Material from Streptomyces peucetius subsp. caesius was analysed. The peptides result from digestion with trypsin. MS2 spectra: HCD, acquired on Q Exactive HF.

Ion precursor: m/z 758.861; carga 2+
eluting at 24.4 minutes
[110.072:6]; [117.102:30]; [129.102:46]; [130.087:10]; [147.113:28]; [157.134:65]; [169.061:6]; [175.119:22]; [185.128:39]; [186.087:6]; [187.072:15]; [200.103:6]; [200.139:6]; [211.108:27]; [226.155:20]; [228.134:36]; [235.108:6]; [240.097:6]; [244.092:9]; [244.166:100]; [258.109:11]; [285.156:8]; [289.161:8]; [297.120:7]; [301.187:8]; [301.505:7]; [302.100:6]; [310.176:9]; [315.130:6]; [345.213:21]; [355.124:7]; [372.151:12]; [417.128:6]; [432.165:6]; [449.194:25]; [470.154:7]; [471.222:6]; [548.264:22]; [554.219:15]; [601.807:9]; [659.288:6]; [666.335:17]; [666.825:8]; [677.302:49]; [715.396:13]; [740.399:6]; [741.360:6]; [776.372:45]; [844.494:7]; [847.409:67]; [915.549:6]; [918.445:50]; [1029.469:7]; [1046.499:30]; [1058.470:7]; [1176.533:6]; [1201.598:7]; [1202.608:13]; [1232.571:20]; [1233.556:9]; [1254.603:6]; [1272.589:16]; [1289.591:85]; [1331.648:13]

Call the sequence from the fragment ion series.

The 2+ precursor ion, m/z 758.861, has neutral mass 1515.707 Da.

The y ions, taken from the C-terminus, build up from water plus a proton (19.018):
y1 175.119: +156.101 = R
y2 289.161: +114.042 = N
y3 449.194: +160.033 = C(+57.02)
y4 548.264: +99.070 = V
y5 677.302: +129.038 = E
y6 776.372: +99.070 = V
y7 847.409: +71.037 = A
y8 918.445: +71.036 = A
y9 1046.499: +128.054 = Q
y(n) 1232.571: +186.072 = maybe W, or A + D, or E + G; order not shown
y(n) 1289.591: +57.020 = G
Step from the final y ion to the whole peptide (MH+): 227.12 = maybe A + R, or L/I + N, or Q + V; order not shown

In the b series, reading runs from the N-terminus and begins at a proton (1.007):
b2 228.134: +227.127 = maybe A + R, or L/I + N, or Q + V; order not shown
b3 285.156: +57.022 = G
b(n) 471.222: +186.066 = maybe W, or A + D, or E + G; order not shown
b(n) 741.360: +270.138 = maybe N + R; order not shown

The steps fix [227.127 Da]G[186.066 Da]QAAVEVC[Carbamidomethyl]NR, where a mass stands for residues that they leave open.

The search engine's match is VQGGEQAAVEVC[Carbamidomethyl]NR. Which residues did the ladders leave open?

The gap of 227.127 is VQ, calculated 227.127.
The gap of 186.066 is GE, calculated 186.064.
Calculated mass 1515.710 Da; observed 1515.707 Da.

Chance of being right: 0.99
Annotation: y12+ at 1289.591, y7+ at 847.409, y8+ at 918.445, y5+ at 677.302, y6+ at 776.372, b2+ at 228.134, y9+ at 1046.499, b2-NH3+ at 211.108, y3+ at 449.194, y4+ at 548.264, y1+ at 175.119, y11+ at 1232.571, int. GE at 187.072, int. QGGE at 372.151, int. EQ at 258.109, int. GGE at 244.092, b3+ at 285.156, y2+ at 289.161, y9-NH3+ at 1029.469, int. GEQ-H2O at 297.120, b5+ at 471.222, int. QG at 186.087, int. GE-H2O at 169.061, y3-NH3+ at 432.165, int. EQ-H2O at 240.097, int. QA at 200.103, int. GEQ at 315.130, a2+ at 200.139, y5-H2O+ at 659.288, b8+ at 741.360